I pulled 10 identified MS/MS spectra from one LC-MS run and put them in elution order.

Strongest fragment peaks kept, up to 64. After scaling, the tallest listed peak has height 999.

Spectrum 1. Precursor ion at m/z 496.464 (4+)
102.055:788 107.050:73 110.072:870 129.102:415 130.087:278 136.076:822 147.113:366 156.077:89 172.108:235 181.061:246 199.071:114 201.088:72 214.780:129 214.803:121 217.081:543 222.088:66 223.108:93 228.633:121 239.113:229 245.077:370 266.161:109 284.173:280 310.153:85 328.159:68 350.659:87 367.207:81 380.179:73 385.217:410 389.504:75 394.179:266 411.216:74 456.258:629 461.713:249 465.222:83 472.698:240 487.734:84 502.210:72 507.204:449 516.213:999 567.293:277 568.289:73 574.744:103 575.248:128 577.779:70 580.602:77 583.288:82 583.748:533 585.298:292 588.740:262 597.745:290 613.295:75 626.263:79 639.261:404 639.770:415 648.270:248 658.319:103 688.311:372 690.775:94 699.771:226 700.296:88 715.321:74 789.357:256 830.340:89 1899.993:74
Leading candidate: DEYERHNSYTCEATHK
ID confidence: near certain
Other candidates: n/a
Modifications: none; Chemical formula: C82H119N25O31S; Explained intensity: 72%; Neutral mass: 1981.827 Da
Peak labels: 102.055: imm(E), 110.072: imm(H), 129.102: y1-H2O, 130.087: y1-NH3, 136.076: imm(Y), 147.113: y1, 201.088: EA internal, 217.081: a2, 228.633: y4^2, 239.113: TH internal, 245.077: b2, 266.161: y2-H2O, 284.173: y2, 310.153: ATH internal, 367.207: y3-H2O, 385.217: y3, 456.258: y4, 472.698: b7^2, 507.204: b8-H2O^2, 516.213: b8^2, 567.293: y5-H2O, 585.298: y5, 588.740: b9-H2O^2, 597.745: b9^2, 639.261: b10-H2O^2, 648.270: b10^2, 688.311: y6, 690.775: b11-H2O^2, 699.771: b11^2, 715.321: y12-NH3^2, 789.357: y7, 830.340: b6

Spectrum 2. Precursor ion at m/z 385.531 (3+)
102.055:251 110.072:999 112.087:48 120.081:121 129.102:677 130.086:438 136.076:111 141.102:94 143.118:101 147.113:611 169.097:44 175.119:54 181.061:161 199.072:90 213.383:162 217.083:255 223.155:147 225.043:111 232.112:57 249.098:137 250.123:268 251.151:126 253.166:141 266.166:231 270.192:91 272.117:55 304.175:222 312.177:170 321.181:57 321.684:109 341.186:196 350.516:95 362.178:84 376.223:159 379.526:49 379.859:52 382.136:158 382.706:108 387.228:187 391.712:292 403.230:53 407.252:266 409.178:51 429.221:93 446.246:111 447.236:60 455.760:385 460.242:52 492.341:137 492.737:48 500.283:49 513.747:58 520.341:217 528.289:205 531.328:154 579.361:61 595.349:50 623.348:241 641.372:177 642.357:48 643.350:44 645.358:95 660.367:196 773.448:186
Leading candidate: DEHLELRDK
ID confidence: near certain
Other candidates: n/a
Modifications: none; Chemical formula: C48H79N15O18; Explained intensity: 50%; Taxon: Mus musculus; Neutral mass: 1153.571 Da
Peak labels: 102.055: imm(E), 110.072: imm(H), 112.087: imm(R-NH3), 129.102: y1-H2O, 130.086: y1-NH3, 147.113: y1, 217.083: a2, 266.166: y4^2, 304.175: y7^3, 321.684: y5-H2O^2, 379.526: precursor-H2O^3, 379.859: precursor-NH3^3, 382.136: b3, 387.228: y6^2, 455.760: y7^2, 531.328: y4, 642.357: y5-H2O, 660.367: y5, 773.448: y6

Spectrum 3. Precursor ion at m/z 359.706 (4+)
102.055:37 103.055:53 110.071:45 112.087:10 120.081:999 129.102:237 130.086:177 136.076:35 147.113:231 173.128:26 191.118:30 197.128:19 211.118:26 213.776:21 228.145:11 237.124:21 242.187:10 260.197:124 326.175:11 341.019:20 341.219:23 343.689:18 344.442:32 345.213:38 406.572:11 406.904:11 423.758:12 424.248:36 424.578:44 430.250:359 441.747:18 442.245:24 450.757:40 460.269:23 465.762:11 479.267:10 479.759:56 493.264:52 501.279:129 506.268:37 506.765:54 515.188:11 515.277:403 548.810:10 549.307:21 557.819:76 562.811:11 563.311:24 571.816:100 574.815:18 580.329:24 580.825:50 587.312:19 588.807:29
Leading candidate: FARNTSRITELK
ID confidence: very likely
Other candidates: n/a
Modifications: none; Chemical formula: C62H106N20O19; Explained intensity: 68%; Taxon: Mus musculus; Neutral mass: 1434.795 Da
Peak labels: 102.055: imm(E), 112.087: imm(R-NH3), 120.081: imm(F), 129.102: y1-H2O, 130.086: y1-NH3, 147.113: y1, 191.118: a2, 228.145: AR internal, 242.187: y2-H2O, 260.197: y2, 406.572: y10^3, 406.904: y10^3+i, 423.758: y7^2, 430.250: y11^3, 465.762: y8-NH3^2, 515.277: b9-H2O^2, 588.807: b10^2

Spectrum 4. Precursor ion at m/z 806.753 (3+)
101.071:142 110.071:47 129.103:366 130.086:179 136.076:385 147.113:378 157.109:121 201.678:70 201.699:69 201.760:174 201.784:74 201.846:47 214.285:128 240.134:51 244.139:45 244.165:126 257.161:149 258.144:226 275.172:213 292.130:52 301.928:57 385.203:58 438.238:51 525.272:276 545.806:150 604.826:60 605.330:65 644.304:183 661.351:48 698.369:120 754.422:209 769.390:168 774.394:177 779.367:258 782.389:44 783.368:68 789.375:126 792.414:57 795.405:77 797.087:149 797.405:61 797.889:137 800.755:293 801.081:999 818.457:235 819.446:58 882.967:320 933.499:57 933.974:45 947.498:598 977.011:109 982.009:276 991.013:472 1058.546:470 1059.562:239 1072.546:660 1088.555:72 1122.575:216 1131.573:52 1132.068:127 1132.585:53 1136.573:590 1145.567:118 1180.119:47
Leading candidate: RSPAASQAPVSRVSLQEESYQK
ID confidence: near certain
Other candidates: n/a
Modifications: none; Chemical formula: C102H168N32O36; Explained intensity: 68%; Taxon: Mus musculus; Neutral mass: 2417.237 Da
Peak labels: 101.071: imm(Q), 129.103: y1-H2O, 130.086: y1-NH3, 136.076: imm(Y), 147.113: y1, 240.134: PAA internal, 244.139: b2, 257.161: y2-H2O, 258.144: y2-NH3, 275.172: y2, 292.130: YQ internal, 385.203: b8^2, 438.238: y3, 525.272: y4, 604.826: b12^2, 605.330: b12^2+i, 698.369: b7, 754.422: b15^2, 769.390: b8, 800.755: precursor-H2O^3, 801.081: precursor-NH3^3, 818.457: b16^2, 882.967: b17^2, 947.498: b18^2, 982.009: b19-H2O^2, 991.013: b19^2, 1072.546: b20^2, 1122.575: y21-H2O^2, 1131.573: y21^2, 1132.068: y21^2+i, 1136.573: b21^2

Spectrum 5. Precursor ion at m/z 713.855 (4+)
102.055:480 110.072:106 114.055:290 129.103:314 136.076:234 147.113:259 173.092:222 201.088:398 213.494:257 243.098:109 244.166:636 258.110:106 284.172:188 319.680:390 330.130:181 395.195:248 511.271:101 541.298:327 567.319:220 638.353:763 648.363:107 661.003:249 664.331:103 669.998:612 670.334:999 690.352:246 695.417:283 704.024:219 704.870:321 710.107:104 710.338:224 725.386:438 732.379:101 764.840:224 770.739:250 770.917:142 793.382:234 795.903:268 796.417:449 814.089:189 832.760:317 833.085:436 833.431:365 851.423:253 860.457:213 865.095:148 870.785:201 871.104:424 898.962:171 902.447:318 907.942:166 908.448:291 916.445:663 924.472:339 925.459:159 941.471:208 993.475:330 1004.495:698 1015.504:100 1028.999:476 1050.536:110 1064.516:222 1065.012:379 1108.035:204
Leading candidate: [Acetyl]-AENGESSGPPRPSRGPAAAPGAASPPAEPK
ID confidence: very likely
Other candidates: n/a
Modifications: acetylation on the N-terminus; Chemical formula: C120H190N38O43; Explained intensity: 44%; Taxon: Mus musculus; Neutral mass: 2851.391 Da
Peak labels: 102.055: imm(E), 114.055: b1, 129.103: y1-H2O, 147.113: y1, 173.092: AE-CO internal, 201.088: AE internal, 243.098: b2, 244.166: y2, 319.680: y6^2, 395.195: PPAE internal, 511.271: y11^2, 541.298: y5, 638.353: y6, 725.386: y7, 770.739: y25^3, 796.417: y8, 832.760: y27^3, 916.445: b19^2, 993.475: b21^2, 1028.999: b22^2, 1064.516: b23^2, 1065.012: b23^2+i, 1108.035: b24^2

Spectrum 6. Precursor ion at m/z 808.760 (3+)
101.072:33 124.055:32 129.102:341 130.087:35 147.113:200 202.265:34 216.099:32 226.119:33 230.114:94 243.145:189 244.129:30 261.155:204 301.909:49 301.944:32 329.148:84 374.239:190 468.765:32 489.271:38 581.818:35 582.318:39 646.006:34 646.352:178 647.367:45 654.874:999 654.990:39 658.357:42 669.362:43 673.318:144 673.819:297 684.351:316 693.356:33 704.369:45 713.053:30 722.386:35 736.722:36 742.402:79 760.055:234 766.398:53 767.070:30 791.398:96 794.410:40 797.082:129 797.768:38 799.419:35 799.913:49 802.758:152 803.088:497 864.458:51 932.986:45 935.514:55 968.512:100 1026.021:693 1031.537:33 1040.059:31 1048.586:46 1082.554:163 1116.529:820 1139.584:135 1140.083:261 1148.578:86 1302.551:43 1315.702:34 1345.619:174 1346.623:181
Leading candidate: AEQLSAARSSDLRLQTHADLNK
ID confidence: very likely
Other candidates: n/a
Modifications: none; Chemical formula: C100H170N34O36; Explained intensity: 71%; Taxon: Mus musculus; Neutral mass: 2423.258 Da
Peak labels: 101.072: imm(Q), 129.102: y1-H2O, 130.087: y1-NH3, 147.113: y1, 230.114: QT internal, 243.145: y2-H2O, 244.129: y2-NH3, 261.155: y2, 329.148: b3, 374.239: y3, 489.271: y4, 646.352: y11-NH3^2, 654.874: y11^2, 684.351: b13-H2O^2, 693.356: b13^2, 799.419: y14^2, 799.913: y14^2+i, 802.758: precursor-H2O^3, 803.088: precursor-NH3^3, 864.458: b16^2, 932.986: b17^2, 968.512: b18^2, 1026.021: b19^2, 1040.059: y19-NH3^2, 1082.554: b20^2, 1116.529: b11, 1139.584: b21^2, 1140.083: b21^2+i

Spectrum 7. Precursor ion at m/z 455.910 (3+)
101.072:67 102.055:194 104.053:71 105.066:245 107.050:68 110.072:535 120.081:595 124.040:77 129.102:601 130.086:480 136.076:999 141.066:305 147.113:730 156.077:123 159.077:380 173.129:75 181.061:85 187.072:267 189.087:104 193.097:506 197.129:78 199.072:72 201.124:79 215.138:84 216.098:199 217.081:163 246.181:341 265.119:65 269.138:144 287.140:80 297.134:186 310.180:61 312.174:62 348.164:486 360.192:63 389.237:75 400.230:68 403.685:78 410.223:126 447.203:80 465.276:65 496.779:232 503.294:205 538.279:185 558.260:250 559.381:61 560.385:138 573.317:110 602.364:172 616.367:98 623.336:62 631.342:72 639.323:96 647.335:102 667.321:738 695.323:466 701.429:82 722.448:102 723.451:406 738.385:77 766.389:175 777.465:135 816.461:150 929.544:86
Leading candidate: GYSELDVVAERK
ID confidence: very likely
Other candidates: n/a
Modifications: none; Chemical formula: C59H96N16O21; Explained intensity: 33%; Neutral mass: 1364.708 Da
Peak labels: 102.055: imm(E), 129.102: y1-H2O, 130.086: y1-NH3, 136.076: imm(Y), 147.113: y1, 193.097: a2, 465.276: y8^2, 503.294: y4, 573.317: y10^2, 602.364: y5, 701.429: y6, 816.461: y7, 929.544: y8

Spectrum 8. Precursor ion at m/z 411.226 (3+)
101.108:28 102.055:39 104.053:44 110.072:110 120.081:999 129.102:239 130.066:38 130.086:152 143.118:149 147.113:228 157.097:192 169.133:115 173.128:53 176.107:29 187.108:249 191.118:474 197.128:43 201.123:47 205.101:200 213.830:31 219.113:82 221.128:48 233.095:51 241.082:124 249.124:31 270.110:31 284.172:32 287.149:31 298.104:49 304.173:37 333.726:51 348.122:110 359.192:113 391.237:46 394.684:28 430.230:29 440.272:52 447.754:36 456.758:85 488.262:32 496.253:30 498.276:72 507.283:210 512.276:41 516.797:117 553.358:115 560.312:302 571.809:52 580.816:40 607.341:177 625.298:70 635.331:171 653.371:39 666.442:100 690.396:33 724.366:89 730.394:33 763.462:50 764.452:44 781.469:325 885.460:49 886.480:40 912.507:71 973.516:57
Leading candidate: AFTMDILRHK
ID confidence: near certain
Other candidates: n/a
Modifications: none; Chemical formula: C55H90N16O14S; Explained intensity: 60%; Taxon: Mus musculus; Neutral mass: 1230.656 Da
Peak labels: 101.108: imm(K), 104.053: imm(M), 110.072: imm(H), 120.081: imm(F), 129.102: y1-H2O, 130.086: y1-NH3, 147.113: y1, 191.118: a2, 205.101: TM-CO internal, 219.113: b2, 221.128: FT-CO internal, 233.095: TM internal, 249.124: FT internal, 284.172: y2, 333.726: y5^2, 348.122: TMD internal, 391.237: y6^2, 440.272: y3, 447.754: y7-H2O^2, 456.758: y7^2, 498.276: y8-H2O^2, 507.283: y8^2, 553.358: y4, 571.809: y9-H2O^2, 580.816: y9^2, 666.442: y5, 763.462: y6-H2O, 781.469: y6, 912.507: y7

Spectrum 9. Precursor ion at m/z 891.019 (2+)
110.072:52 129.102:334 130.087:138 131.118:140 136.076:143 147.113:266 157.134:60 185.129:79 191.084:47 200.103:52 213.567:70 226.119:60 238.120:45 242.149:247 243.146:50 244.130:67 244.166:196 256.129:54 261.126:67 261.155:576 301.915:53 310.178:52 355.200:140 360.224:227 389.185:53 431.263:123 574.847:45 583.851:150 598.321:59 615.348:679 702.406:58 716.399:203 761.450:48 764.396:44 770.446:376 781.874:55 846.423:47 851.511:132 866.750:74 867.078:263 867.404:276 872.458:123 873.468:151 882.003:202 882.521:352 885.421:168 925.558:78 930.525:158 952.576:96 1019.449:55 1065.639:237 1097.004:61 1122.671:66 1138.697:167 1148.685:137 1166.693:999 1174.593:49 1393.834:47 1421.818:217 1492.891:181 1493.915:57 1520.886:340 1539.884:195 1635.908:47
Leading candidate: LQPTRAALTLTPSAVNK
ID confidence: near certain
Other candidates: n/a
Modifications: none; Chemical formula: C78H137N23O24; Explained intensity: 70%; Neutral mass: 1780.023 Da
Peak labels: 129.102: y1-H2O, 130.087: y1-NH3, 147.113: y1, 157.134: AL-CO internal, 185.129: AL internal, 226.119: QP internal, 238.120: PSA-H2O internal, 242.149: b2, 243.146: y2-H2O, 244.130: y2-NH3, 256.129: PSA internal, 261.155: y2, 355.200: PSAV internal, 360.224: y3, 431.263: y4, 574.847: b11-H2O^2, 583.851: b11^2, 598.321: y6-NH3, 615.348: y6, 702.406: b14-H2O^2, 716.399: y7, 761.450: y15-H2O^2, 770.446: y15^2, 851.511: b8, 882.003: precursor-H2O^2, 930.525: y9, 1065.639: b10, 1138.697: a11, 1148.685: b11-H2O, 1166.693: b11, 1421.818: b14, 1492.891: a15, 1520.886: b15, 1539.884: y15

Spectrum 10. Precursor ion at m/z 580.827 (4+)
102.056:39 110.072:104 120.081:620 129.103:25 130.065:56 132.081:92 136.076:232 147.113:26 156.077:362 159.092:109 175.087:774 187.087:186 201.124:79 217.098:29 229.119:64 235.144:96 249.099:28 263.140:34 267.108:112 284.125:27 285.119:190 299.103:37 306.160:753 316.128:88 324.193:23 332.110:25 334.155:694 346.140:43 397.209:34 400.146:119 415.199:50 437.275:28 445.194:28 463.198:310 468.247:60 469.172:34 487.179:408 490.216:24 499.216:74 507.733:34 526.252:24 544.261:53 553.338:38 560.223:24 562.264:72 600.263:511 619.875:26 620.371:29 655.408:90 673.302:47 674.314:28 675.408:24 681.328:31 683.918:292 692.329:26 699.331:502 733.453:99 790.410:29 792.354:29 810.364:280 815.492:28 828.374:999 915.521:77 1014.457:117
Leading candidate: YVDLGGSYVGPTQNRILRLAK
ID confidence: very likely
Other candidates: n/a
Modifications: none; Chemical formula: C104H170N30O30; Explained intensity: 12%; Taxon: Mus musculus; Neutral mass: 2319.279 Da
Peak labels: 129.103: y1-H2O, 136.076: imm(Y), 147.113: y1, 201.124: y2-NH3, 235.144: a2, 263.140: b2, 437.275: y11^3, 655.408: y11^2, 674.314: b7-H2O, 675.408: y12-NH3^2, 683.918: y12^2, 692.329: b7, 733.453: y13^2, 915.521: y17^2

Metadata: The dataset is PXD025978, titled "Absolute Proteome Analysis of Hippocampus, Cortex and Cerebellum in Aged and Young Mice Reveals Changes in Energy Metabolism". The origin of the sample is Mus musculus. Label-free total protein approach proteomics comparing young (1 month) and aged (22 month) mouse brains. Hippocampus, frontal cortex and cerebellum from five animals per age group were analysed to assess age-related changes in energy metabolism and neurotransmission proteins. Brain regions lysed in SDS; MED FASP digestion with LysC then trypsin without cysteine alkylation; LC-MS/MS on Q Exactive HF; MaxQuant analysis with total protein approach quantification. Enzymatic digestion was performed using trypsin. Instrument and fragmentation method: Q Exactive HF, HCD.